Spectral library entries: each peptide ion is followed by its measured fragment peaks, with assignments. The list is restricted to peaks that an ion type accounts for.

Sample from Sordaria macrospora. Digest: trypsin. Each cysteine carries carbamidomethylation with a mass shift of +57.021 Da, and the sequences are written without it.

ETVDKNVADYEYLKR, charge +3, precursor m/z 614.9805
  579.361	999 [y4]
  986.496	819 [y7]
  708.404	774 [y5]
  1057.525	700 [y8]
  136.076	697 [imm. Y]
  871.465	639 [y6]
  954.456	324 [b9-18]
  175.119	315 [y1]
  416.298	290 [y3]
  768.385	245 [b7-18]
  436.237	229 [y6^2]
  669.325	196 [b6-18]
  213.087	181 [b2-18]
  1270.635	176 [y10]
  303.214	162 [y2]
  699.875	162 [y11^2]
  203.103	159 [a2]
  1156.589	155 [y9]
  972.460	144 [b9]
  608.975	141 [precursor-18^3]
  555.277	123 [b5-18]
  687.325	112 [b6]
  757.377	109 [y12^2]
  244.129	107 [internal DK]
  290.184	106 [y4^2]
  806.921	106 [y13^2]
  231.097	105 [b2]
  968.480	95 [y7-18]
  786.398	90 [b7]
  457.238	88 [internal VDKN]
  690.392	72 [y5-18]
Assignment confidence: very high

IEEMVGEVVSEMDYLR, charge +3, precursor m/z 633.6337
  913.407	999 [y7]
  697.333	388 [y5]
  1012.483	313 [y8]
  451.267	293 [y3]
  788.345	193 [b7]
  566.296	177 [y4]
  826.365	169 [y6]
  372.175	125 [b3]
  175.119	116 [y1]
  136.075	87 [imm. Y]
  215.137	69 [a2]
  243.133	68 [b2]
  187.071	67 [internal GE]
  286.138	63 [internal VGE]
  217.081	58 [internal SE]
  602.277	54 [b5]
  887.412	50 [b8]
  261.088	35 [internal EM]
  760.351	32 [a7]
  189.087	32 [internal SE-28]
  503.219	31 [b4]
  390.130	28 [internal EEM]
  489.198	27 [internal EEMV]
  271.176	27 [y2-17]
  659.304	26 [b6]
  417.176	21 [internal EMVG]
  259.092	21 [internal EE]
Assignment confidence: very high

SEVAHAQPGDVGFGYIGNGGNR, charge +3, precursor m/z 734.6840
  574.270	999 [y6]
  907.440	624 [y9]
  687.354	588 [y7]
  723.342	580 [b7]
  992.439	351 [b10]
  1148.534	332 [b12]
  1111.526	312 [y11]
  850.419	233 [y8]
  270.109	182 [internal PGD]
  1352.626	142 [b14]
  595.284	137 [b6]
  1054.516	136 [y10]
  517.249	121 [y5]
  1091.509	119 [b11]
  557.245	82 [y6-17]
  403.205	75 [y4]
  524.248	69 [b5]
  217.081	57 [b2]
  670.325	49 [y7-17]
  175.119	47 [y1]
  890.409	47 [y9-17]
  205.097	46 [internal GF]
  177.103	40 [internal GF-28]
  496.252	37 [a5]
Assignment confidence: very high